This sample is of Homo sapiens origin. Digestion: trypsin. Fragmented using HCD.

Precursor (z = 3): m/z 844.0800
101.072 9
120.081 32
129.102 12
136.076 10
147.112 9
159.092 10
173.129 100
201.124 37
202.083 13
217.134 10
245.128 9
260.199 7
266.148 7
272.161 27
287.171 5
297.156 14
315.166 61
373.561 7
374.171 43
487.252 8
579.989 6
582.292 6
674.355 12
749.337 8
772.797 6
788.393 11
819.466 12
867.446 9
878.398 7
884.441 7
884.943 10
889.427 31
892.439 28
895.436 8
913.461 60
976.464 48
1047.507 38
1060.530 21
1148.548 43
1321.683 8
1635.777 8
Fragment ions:
173.129,int SL-CO
315.166,b3
976.464,y9
374.171,int PFE
1148.548,y11
1047.507,y10
201.124,int SL
120.081,imm(F)
889.427,y8
297.156,b3-H2O
202.083,b2
129.102,y1-H2O
674.355,y6
788.393,y7
217.134,int PF-CO
147.112,y1
101.072,imm(Q)
245.128,int PF
487.252,int PFEI
895.436,b8
878.398,b8-NH3
260.199,y2
287.171,a3
Top hit: NSLFFSAQPFEITASTNNEGNLK via the M+1 peak
Match confidence: 0.90
Modified residues: none | Molecular formula: C112H169N29O38 | Intensity explained: 70% | Protein: Apolipoprotein B-100 (APOB, P04114) | Location: 3035-3057